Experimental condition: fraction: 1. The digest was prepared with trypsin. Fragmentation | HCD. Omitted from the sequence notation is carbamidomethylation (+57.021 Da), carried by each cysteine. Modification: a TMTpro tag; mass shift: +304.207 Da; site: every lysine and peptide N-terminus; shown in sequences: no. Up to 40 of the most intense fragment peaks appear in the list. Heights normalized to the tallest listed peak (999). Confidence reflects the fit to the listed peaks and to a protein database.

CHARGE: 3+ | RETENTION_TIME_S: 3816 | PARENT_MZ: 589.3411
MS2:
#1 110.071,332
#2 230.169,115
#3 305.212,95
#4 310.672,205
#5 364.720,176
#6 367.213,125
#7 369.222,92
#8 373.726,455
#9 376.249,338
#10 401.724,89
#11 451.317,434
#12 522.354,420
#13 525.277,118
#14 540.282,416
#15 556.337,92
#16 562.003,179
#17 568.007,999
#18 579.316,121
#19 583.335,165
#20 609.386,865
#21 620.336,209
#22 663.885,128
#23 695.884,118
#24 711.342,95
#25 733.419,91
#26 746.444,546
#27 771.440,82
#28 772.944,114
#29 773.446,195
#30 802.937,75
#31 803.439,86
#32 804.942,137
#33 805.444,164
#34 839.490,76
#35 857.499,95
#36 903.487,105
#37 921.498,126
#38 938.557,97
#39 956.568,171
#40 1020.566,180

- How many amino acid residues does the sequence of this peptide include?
  Its length is 11 residues.

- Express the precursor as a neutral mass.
  1765.001 Da, the result of (m/z minus 1.00728) times 3.

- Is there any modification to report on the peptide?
  Yes - oxidation on M3.

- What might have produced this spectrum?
  APM[Oxidation]LSTVHSAK
Posterior probability: 99%

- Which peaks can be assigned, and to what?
  110.071: immonium H, 305.212: whole tag, 364.720: y4-H2O++, 373.726: y4++, 376.249: b1+, 451.317: y1+, 522.354: y2+, 556.337: b3-CH4SO+, 568.007: p-CH4SO+++, 579.316: b8++, 583.335: p-H2O+++, 609.386: y3+, 620.336: b3+, 663.885: y10-CH4SO++, 695.884: y10++, 733.419: b4+, 746.444: y4+, 857.499: b6-CH4SO+, 903.487: b6-H2O+, 921.498: b6+, 956.568: b7-CH4SO+, 1020.566: b7+

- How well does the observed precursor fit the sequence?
  The error is -2.2 ppm, given a calculated m/z of 589.3424.

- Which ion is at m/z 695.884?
  The m/z 695.884 peak is y10++, meaning the last 10 residues (PMLSTVHSAK), charge 2+.

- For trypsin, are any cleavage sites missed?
  There are none.

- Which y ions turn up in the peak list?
  y1, y2, y3, y4 and y10.